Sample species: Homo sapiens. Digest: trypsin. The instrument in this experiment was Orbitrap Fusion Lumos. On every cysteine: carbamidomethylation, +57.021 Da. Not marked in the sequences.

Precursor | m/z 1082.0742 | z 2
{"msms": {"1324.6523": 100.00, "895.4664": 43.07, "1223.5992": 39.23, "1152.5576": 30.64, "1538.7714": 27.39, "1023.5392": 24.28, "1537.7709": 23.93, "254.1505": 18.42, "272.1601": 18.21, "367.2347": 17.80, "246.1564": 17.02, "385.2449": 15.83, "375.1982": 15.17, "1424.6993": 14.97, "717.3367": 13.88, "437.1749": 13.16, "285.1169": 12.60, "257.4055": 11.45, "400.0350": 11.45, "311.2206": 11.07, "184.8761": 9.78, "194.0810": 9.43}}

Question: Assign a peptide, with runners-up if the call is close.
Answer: ALSILQNVTAEQPYFIEAR - 99%

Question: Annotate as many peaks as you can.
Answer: [(246.16, "y2"), (375.20, "y3"), (895.47, "y7"), (1152.56, "y9"), (1223.60, "y10"), (1324.65, "y11"), (1537.77, "y13"), (272.16, "b3"), (385.24, "b4"), (254.15, "b3-H2O"), (367.23, "b4-H2O"), (1538.77, "y13 isotope")]

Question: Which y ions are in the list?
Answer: y2, y3, y7, y9, y10, y11 and y13.

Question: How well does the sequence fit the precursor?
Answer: The calculated m/z is 1082.0759, so the error is -1.5 ppm.

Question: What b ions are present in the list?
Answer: b3 and b4.

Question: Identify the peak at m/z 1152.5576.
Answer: Assignment for m/z 1152.5576: y9, i.e. the last 9 residues (EQPYFIEAR), charge 1+.